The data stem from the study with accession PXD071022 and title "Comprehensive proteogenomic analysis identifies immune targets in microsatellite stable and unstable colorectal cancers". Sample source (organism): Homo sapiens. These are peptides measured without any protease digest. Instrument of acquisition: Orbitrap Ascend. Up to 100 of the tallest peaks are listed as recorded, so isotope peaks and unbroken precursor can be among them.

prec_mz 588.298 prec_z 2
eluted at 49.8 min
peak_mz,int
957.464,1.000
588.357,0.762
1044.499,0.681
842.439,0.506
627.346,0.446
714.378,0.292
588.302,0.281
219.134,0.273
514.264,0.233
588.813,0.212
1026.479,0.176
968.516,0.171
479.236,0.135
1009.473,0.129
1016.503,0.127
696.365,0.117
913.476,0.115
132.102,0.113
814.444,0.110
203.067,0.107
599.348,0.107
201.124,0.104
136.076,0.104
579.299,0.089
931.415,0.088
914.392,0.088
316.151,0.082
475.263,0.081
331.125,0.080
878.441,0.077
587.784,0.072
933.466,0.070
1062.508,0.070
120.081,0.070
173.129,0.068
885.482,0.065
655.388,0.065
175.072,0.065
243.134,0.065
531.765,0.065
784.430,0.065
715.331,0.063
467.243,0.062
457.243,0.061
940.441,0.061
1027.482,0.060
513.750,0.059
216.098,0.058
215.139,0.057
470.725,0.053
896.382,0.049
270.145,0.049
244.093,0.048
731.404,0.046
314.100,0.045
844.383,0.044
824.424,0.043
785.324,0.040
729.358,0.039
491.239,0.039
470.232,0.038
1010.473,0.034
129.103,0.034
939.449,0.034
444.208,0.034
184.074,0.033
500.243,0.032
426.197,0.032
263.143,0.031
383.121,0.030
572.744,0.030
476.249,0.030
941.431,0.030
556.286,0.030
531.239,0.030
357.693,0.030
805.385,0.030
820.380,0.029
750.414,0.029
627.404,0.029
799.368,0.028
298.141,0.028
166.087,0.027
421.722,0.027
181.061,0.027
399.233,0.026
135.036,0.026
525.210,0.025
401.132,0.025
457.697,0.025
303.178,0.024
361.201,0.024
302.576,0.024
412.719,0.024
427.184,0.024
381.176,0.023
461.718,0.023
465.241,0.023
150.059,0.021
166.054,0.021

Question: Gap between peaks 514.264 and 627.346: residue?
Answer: The residue matching the gap of 113.082 is leucine or isoleucine (L/I), residue mass 113.084.

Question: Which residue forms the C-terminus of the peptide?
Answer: That is leucine or isoleucine (L/I).

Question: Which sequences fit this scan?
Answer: LERDISQDSL
Estimated probability: 99%
Competing matches: none in contention

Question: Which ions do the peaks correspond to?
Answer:
- 132.102: y1 +L
- 219.134: y2 +S
- 933.466: y8
- 1062.508: y9 +E
- 243.134: b2 +LE
- 399.233: b3 +R
- 514.264: b4 +D
- 627.346: b5 +I
- 714.378: b6 +S
- 357.693: b6^2
- 842.439: b7 +Q
- 421.722: b7^2
- 957.464: b8 +D
- 479.236: b8^2
- 1044.499: b9 +S
- 201.124: y2-H2O
- 316.151: y3-H2O
- 444.208: y4-H2O
- 531.239: y5-H2O
- 696.365: b6-H2O
- 824.424: b7-H2O
- 412.719: b7-H2O^2
- 939.449: b8-H2O
- 940.441: b8-NH3
- 470.232: b8-H2O^2
- 470.725: b8-NH3^2
- 1026.479: b9-H2O
- 513.750: b9-H2O^2
- 215.139: a2
- 599.348: a5
- 814.444: a7
- 1016.503: a9
- 579.299: parent-H2O^2
- 588.302: parent^2
- 175.072: internal DS-CO
- 203.067: internal DS
- 216.098: internal SQ
- 244.093: internal QD
- 331.125: internal SQD
- 1027.482: b9-H2O+i

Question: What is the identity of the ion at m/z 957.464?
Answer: Ion b8 is the peak at m/z 957.464: the first 8 residues (LERDISQD), charge 1+.

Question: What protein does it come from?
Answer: E3 ubiquitin-protein ligase ARIH1 (ARIH1, Q9Y4X5), residues 509 to 518.